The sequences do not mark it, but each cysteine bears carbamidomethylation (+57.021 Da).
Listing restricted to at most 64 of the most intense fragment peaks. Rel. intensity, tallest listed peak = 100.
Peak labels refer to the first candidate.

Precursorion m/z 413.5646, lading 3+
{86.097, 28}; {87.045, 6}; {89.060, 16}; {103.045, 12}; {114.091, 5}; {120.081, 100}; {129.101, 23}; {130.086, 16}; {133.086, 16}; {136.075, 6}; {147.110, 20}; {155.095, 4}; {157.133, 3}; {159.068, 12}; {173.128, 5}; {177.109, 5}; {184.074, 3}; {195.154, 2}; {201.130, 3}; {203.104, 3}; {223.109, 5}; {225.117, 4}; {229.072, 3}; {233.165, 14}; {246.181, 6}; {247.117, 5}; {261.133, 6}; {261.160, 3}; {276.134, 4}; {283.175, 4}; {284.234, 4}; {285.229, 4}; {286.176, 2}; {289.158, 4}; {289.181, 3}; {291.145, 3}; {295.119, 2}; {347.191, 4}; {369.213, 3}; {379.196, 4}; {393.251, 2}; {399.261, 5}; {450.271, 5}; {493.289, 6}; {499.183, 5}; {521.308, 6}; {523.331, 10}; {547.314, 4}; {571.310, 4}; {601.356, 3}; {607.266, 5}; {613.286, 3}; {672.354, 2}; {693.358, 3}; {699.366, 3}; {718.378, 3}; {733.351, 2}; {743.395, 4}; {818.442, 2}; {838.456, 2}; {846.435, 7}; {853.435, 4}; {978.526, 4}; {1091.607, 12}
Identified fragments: 147.110 -> y1, 521.308 -> y4, 261.160 -> b2, 718.378 -> b7, 978.526 -> b9, 129.101 -> y1-18, 130.086 -> y1-17, 233.165 -> a2, 286.176 -> int VVS, 86.097 -> imm L/I, 120.081 -> imm F
Peptide candidates:
#1 LFGVVSDLFNK, probability 90%
Modified residues: none | Formula: C59H91N13O16 | Error: +1.0 ppm | Matched intensity: 45% | Neutral mass: 1237.672 Da | Order not shown by the fragments: L1-F2, G3-D7, L8-F9

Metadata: The sample: organism: Physcomitrella patens. The protease used was trypsin. Acquired on Q Exactive.